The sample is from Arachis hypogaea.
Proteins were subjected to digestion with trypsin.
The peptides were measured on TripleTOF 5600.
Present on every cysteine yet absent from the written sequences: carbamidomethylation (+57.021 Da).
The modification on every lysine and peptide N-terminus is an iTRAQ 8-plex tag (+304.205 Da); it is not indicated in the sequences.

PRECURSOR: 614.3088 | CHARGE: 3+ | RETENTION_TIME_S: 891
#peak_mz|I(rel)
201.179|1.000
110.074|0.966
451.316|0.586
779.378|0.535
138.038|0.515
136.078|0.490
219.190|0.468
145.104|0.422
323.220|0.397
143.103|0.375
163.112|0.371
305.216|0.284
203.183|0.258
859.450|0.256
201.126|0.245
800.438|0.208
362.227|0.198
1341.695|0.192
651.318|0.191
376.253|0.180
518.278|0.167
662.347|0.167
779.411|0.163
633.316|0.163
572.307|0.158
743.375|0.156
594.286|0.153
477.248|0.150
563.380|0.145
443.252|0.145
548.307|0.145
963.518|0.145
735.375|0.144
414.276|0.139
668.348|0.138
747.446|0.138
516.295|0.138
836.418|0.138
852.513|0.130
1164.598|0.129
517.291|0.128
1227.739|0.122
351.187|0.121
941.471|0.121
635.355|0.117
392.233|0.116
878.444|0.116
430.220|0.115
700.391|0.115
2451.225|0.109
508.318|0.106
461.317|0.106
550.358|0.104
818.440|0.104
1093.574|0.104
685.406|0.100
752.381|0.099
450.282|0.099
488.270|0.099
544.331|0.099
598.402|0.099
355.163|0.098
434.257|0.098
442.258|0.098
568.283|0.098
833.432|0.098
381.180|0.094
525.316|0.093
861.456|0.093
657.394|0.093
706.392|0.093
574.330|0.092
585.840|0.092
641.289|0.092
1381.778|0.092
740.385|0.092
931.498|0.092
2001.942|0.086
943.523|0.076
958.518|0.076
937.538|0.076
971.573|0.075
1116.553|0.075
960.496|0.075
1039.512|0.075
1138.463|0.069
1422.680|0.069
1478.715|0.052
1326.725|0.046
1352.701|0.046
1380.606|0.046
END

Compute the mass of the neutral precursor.
1839.905 Da, which is the difference m/z − 1.00728 multiplied by 3.

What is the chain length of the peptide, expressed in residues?
The peptide has 11 residues.

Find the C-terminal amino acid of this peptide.
Lysine [K].

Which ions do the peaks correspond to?
y1 +K = 451.316 | y3 +SF = 685.406 | y4 +D = 800.438 | b4 = 651.318 | b5 +Q = 779.378 | b6 +V = 878.444 | b4-H2O = 633.316

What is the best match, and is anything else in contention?
SSDGQVYDSFK (confidence 99%)

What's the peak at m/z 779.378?
m/z 779.378 is assigned as b5, that is, the first 5 residues (SSDGQ), charge 1+.

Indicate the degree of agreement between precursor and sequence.
The calculated m/z comes out at 614.3227, for an error of -22.7 ppm.

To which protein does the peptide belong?
Purple acid phosphatase (Ahy_A03g011025, A0A445DPC3), residues 570 to 580; the same sequence is also encoded elsewhere (other genes: 1).